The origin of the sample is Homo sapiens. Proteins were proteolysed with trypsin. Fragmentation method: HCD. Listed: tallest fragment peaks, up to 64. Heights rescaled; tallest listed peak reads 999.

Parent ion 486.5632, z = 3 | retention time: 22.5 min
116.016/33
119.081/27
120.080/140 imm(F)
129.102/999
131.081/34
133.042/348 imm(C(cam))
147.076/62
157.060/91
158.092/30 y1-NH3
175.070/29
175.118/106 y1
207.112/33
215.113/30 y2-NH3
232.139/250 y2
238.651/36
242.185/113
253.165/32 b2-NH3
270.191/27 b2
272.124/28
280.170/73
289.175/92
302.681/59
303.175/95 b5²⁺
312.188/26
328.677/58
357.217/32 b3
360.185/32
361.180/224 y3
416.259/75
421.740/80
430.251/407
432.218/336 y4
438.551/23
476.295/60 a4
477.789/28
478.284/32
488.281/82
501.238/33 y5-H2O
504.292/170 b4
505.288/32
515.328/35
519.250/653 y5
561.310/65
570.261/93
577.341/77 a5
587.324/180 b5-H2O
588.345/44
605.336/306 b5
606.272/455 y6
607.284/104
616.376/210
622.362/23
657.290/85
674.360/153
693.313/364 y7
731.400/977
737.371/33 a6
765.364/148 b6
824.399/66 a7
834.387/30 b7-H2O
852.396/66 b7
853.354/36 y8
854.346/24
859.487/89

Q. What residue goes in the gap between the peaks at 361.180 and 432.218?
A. The distance between the peaks is 71.038, which fits the residue mass of alanine (A), 71.037.

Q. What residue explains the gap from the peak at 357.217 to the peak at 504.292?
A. The step is 147.075; phenylalanine (F) has residue mass 147.068 and matches it.

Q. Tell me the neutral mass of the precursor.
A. 1456.668 Da, calculated as (m/z − 1.00728) × 3.

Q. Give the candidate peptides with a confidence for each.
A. LRSFTC(+57.02)SSSAEGR (confidence 0.99)